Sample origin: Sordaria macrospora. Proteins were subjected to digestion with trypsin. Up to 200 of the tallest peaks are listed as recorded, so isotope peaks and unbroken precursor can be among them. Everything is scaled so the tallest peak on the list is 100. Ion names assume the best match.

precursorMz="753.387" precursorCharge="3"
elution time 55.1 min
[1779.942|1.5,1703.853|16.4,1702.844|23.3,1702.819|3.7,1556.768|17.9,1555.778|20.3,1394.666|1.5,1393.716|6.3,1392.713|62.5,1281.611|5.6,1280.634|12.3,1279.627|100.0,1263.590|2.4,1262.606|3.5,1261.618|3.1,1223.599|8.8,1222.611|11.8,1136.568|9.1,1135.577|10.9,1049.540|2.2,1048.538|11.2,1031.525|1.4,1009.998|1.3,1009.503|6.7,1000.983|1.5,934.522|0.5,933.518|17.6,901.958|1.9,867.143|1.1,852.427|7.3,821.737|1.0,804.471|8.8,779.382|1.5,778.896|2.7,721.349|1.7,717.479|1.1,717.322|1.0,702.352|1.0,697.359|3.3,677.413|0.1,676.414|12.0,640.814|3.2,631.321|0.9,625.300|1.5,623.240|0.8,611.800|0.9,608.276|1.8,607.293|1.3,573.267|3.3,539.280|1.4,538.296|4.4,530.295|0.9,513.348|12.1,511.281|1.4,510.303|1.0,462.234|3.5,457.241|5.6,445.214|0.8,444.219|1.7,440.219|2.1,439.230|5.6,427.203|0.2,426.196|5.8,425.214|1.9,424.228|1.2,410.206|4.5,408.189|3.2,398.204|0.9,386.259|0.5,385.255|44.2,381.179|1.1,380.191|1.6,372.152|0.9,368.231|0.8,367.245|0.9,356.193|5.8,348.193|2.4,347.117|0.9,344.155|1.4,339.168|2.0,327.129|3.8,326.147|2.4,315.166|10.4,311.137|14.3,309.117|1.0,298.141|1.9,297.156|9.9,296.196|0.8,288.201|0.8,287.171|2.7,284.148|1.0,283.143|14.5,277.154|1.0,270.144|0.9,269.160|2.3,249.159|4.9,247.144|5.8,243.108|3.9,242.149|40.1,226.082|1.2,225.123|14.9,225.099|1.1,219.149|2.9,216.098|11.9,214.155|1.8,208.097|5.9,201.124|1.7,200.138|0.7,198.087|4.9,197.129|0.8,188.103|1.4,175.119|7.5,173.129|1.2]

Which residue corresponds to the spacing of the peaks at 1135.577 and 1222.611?
A difference of 87.034 is observed; it matches serine (S), residue mass 87.032.

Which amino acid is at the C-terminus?
Arginine, i.e. R.

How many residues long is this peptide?
19 residues long.

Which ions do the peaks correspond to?
  175.119 y1 +R
  288.201 y2 +I
  385.255 y3 +P
  513.348 y4 +K
  676.414 y5 +Y
  804.471 y6 +Q
  933.518 y7 +E
  1048.538 y8 +D
  1135.577 y9 +S
  1222.611 y10 +S
  611.800 y10++
  1279.627 y11 +G
  1392.713 y12 +L
  1555.778 y13 +Y
  1702.844 y14 +F
  242.149 b2 +LQ
  356.193 b3 +N
  457.241 b4 +T
  367.245 y3-H2O
  368.231 y3-NH3
  1031.525 y8-NH3
  1261.618 y11-H2O
  1262.606 y11-NH3
  225.123 b2-NH3
  339.168 b3-NH3
  439.230 b4-H2O
  440.219 b4-NH3
  538.296 b5-H2O
  539.280 b5-NH3
  214.155 a2
  173.129 int TV-CO
  188.103 int NT-CO
  198.087 int NT-H2O
  201.124 int TV
  216.098 int NT
  219.149 int VF-CO
  243.108 int QN
  247.144 int VF
  249.159 int YL-CO
  277.154 int YL
  283.143 int FY-CO
  297.156 int NTV-H2O
  311.137 int FY
  315.166 int NTV
  326.147 int QNT-H2O
  344.155 int QNT
  348.193 int TVF
  410.206 int VFY
  462.234 int NTVF
  284.148 int FY-CO isotope
  386.259 y3 isotope
  677.413 y5 isotope
  934.522 y7 isotope
  1049.540 y8 isotope
  1280.634 y11 isotope
  1393.716 y12 isotope
  1703.853 y14 isotope

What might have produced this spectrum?
LQNTVFYLGSSDEQYKPIR
P(correct): 99%

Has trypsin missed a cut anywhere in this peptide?
None were missed.